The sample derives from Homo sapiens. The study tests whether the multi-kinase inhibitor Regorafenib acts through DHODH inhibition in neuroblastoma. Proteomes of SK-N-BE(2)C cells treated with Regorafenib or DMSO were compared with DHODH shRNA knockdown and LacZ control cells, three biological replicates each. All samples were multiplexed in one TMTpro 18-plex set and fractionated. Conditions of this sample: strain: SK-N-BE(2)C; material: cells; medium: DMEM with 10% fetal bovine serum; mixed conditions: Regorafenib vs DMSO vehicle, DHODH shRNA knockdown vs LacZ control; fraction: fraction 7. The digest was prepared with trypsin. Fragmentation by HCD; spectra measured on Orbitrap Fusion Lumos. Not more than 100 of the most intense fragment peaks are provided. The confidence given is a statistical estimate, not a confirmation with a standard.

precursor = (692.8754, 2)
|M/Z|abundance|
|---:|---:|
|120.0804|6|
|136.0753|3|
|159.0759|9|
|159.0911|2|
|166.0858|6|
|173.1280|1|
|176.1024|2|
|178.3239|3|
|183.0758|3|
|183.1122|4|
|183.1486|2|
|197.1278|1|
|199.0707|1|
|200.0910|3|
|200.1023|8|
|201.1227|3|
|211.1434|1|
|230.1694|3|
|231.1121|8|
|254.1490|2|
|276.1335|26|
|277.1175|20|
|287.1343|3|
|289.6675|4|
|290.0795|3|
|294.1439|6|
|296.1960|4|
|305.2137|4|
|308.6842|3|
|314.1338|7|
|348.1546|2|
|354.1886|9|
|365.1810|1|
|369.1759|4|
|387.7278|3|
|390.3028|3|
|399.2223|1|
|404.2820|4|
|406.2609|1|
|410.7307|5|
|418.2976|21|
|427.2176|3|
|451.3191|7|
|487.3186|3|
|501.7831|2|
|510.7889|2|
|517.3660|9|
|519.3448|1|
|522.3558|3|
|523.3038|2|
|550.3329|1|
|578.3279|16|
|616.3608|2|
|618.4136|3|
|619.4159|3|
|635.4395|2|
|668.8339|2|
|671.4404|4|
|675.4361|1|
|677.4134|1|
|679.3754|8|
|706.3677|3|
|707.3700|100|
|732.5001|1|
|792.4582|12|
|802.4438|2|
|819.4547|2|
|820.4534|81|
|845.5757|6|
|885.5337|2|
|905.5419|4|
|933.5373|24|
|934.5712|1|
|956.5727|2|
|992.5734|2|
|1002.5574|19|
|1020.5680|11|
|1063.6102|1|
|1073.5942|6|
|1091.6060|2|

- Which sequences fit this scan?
  (tmtpro)-LC(cam)ELLSAQF (confidence 0.99)

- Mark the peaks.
  120.0804 = imm F, 159.0759 = internal SA, 166.0858 = y1, 173.1280 = internal LS-CO, 183.1122 = internal LS-H2O, 200.1023 = internal AQ, 201.1227 = internal LS, 276.1335 = y2-H2O, 277.1175 = y2-NH3, 287.1343 = internal SAQ, 290.0795 = internal C(cam)E, 294.1439 = y2, 305.2137 = tag ion, 348.1546 = y3-NH3, 365.1810 = y3, 390.3028 = a1, 418.2976 = b1, 550.3329 = a2, 578.3279 = b2, 679.3754 = a3, 707.3700 = b3, 792.4582 = a4, 802.4438 = b4-H2O, 820.4534 = b4, 905.5419 = a5, 933.5373 = b5, 992.5734 = a6, 1002.5574 = b6-H2O, 1020.5680 = b6, 1063.6102 = a7, 1073.5942 = b7-H2O, 1091.6060 = b7